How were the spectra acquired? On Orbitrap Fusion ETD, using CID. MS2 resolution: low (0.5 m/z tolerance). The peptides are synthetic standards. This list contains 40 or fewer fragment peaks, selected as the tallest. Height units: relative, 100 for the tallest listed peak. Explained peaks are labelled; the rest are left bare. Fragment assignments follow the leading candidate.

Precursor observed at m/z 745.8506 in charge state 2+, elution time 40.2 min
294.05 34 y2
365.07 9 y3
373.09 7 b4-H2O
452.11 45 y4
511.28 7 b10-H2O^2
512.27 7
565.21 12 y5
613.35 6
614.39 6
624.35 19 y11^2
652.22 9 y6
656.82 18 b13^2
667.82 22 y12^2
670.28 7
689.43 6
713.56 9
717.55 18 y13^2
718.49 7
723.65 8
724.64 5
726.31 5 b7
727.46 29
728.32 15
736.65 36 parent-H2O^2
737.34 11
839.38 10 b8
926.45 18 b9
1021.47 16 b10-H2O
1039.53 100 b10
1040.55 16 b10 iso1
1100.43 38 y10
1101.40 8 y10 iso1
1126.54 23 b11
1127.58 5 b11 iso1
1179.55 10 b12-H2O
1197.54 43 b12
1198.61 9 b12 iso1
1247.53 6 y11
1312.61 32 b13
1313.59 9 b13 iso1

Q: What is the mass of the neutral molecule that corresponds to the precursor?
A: 1489.687 Da, i.e. (m/z − 1.00728) × 2.

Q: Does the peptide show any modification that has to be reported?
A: Yes, namely carbamidomethylation on C14.

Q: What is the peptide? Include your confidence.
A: GVSFPTHLSISADC[Carbamidomethyl]
Reliability: almost certain, 99%
Not ruled out: -

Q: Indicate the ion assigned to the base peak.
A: That peak, m/z 1039.53, is b10: the first 10 residues (GVSFPTHLSI), charge 1+.

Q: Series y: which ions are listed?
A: y2, y3, y4, y5, y6, y10, y11, y12 and y13.